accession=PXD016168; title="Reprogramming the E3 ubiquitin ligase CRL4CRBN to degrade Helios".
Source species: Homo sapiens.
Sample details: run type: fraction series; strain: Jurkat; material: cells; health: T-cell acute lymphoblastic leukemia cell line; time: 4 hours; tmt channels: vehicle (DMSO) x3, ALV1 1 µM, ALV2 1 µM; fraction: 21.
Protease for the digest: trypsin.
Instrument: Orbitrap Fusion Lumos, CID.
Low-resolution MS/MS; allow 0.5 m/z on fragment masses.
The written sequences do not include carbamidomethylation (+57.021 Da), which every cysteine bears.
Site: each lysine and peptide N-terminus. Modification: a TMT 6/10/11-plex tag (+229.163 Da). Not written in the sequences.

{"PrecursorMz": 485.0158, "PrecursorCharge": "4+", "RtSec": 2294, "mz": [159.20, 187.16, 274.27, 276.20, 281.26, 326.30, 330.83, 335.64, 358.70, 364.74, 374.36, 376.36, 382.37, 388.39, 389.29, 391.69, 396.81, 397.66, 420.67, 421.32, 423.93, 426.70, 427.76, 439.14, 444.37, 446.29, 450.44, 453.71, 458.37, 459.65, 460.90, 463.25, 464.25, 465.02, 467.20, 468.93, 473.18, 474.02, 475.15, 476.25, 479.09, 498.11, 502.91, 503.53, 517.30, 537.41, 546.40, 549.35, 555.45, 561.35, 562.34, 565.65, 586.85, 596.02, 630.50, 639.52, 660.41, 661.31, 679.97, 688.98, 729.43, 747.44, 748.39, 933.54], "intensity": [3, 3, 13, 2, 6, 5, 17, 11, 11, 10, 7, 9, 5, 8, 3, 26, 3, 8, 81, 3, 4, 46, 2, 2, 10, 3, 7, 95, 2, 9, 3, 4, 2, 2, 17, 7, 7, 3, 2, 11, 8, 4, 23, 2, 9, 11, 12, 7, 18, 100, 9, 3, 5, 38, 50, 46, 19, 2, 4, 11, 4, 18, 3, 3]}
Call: RPDGHIVSVSVN(+0.98)GDVR
Confidence: 95%
Alternatives: n/a
Modified residues: deamidation on N12
Theoretical neutral mass: 1936.0329 Da
Mass error: +0.6 ppm
Share of listed intensity explained: 66%
Bond coverage: 9 of 15
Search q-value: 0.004
Protein match: Regulatory-associated protein of mTOR (RPTOR, Q8N122)
Taxon: Homo sapiens
Residues whose order the peaks leave open: R1-H5, G13-D14, V15-R16
Assigned peaks: 274.27 y2 | 330.83 y6²⁺ | 364.74 b8³⁺ | 396.81 b5²⁺ | 397.66 b9³⁺ | 423.93 y8²⁺ | 426.70 b10³⁺ | 446.29 y4 | 453.71 b6²⁺ | 467.20 y9²⁺ | 502.91 b7²⁺ | 537.41 b8-H2O²⁺ | 546.40 b8²⁺ | 555.45 b14³⁺ | 561.35 y5 | 562.34 y5 M+1 | 596.02 b9²⁺ | 630.50 b10-H2O²⁺ | 639.52 b10²⁺ | 660.41 y6 | 661.31 y6 M+1 | 688.98 b11²⁺ | 729.43 y7-H2O | 747.44 y7 | 748.39 y7 M+1 | 933.54 y9